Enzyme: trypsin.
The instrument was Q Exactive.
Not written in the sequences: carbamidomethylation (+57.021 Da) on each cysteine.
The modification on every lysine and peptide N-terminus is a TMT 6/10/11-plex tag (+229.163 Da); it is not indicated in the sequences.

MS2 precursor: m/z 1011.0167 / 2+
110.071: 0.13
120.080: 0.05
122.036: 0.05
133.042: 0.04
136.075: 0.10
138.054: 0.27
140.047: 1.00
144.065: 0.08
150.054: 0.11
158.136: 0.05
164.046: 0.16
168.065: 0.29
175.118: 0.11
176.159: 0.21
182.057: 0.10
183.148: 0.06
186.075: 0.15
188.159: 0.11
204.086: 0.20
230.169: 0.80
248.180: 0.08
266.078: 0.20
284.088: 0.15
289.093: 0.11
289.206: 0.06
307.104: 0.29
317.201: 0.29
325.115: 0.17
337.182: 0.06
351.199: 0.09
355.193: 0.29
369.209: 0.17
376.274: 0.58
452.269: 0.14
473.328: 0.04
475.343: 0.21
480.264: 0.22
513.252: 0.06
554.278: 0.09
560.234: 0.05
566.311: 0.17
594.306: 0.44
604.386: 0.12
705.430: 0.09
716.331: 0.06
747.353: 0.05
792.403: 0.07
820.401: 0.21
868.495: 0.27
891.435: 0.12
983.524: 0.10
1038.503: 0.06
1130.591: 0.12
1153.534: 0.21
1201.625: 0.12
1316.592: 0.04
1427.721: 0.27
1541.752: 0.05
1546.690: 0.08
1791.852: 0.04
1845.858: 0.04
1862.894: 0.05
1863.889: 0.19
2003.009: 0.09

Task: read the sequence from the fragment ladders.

Precursor neutral mass is 2020.019 Da (m/z 1011.0167, charge state 2+).

The y-ion series, read from the C-terminus, with a start of 19.018 (water plus a proton):
y1 376.274: +357.256 = K(+229.16)
y2 475.343: +99.069 = V
y3 604.386: +129.043 = E
y4 705.430: +101.044 = T
y5 868.495: +163.065 = Y
y6 983.524: +115.029 = D
y7 1130.591: +147.067 = F
y8 1201.625: +71.034 = A
y10 1427.721: +226.096 = a gap that fits E + P (order open)
y11 1541.752: +114.031 = N
From the last y ion to the whole peptide (MH+): 479.27 = a gap that fits S + Y, after taking off the terminal +229.16 (order open)

From the N-terminus, the b series, with one proton (1.007) as its origin:
b1 317.201: +316.194 = S with the terminal +229.16
b2 480.264: +163.063 = Y
b3 594.306: +114.042 = N
b5 820.401: +226.095 = a gap that fits E + P (order open)
b6 891.435: +71.034 = A
b7 1038.503: +147.068 = F
b8 1153.534: +115.031 = D
b9 1316.592: +163.058 = Y
b11 1546.690: +230.098 = a gap that fits E + T, or M + V (order open)
Last b ion to MH+ minus water: 456.33 = a gap that fits K(+229.16) + V (order open)

What the steps support is SYN[226.095]AFDYTEVK; they leave the rest open.

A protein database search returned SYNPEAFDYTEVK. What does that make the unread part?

PE accounts for the 226.095 gap (calc. 226.095).
The whole peptide comes to 2020.020 Da, against 2020.019 measured.

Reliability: near certain, 99%
Interpreted peaks: imm(F) 120.08, imm(Y) 136.08, cleaved tag 230.17, a(1) 289.21, b(1) 317.20, y(1) 376.27, a(2) 452.27, y(2) 475.34, b(2) 480.26, int(PEAFD) 560.23, a(3) 566.31, b(3) 594.31, y(3) 604.39, y(4) 705.43, a(5) 792.40, b(5) 820.40, y(5) 868.50, b(6) 891.44, y(6) 983.52, b(7) 1038.50, y(7) 1130.59, b(8) 1153.53, y(8) 1201.63, b(9) 1316.59, y(10) 1427.72, y(11) 1541.75, b(11) 1546.69